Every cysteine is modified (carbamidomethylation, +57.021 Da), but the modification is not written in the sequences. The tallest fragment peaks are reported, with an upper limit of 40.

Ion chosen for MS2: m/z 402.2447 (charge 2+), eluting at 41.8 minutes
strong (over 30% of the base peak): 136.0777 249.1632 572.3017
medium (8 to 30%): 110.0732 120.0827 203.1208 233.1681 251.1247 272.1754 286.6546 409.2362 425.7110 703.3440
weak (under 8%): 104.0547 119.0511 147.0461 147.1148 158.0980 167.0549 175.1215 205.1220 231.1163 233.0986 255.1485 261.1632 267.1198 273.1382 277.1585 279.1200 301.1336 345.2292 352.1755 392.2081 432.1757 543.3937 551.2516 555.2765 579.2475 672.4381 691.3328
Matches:
1. MEVLLAK, 90%
Mods: none; Elemental formula: C36H66N8O10S; Calculated mass: 802.4623 Da; Precursor error: +15.6 ppm; Share of listed intensity explained: 2%; Cleavages seen: 3 of 6; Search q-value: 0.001; Precursor neutral mass: 802.475 Da
Assigned peaks: y1 +K (147.1148), y5 (543.3937), y6 +E (672.4381), a2 (233.0986), imm(M) (104.0547)

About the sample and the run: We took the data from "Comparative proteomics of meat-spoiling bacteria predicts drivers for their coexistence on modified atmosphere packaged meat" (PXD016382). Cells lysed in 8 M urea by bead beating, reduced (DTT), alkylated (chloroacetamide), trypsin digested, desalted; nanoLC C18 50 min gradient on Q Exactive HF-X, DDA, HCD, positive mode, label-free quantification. Proteolysis: trypsin. Spectra were recorded on Q Exactive HF-X using HCD fragmentation.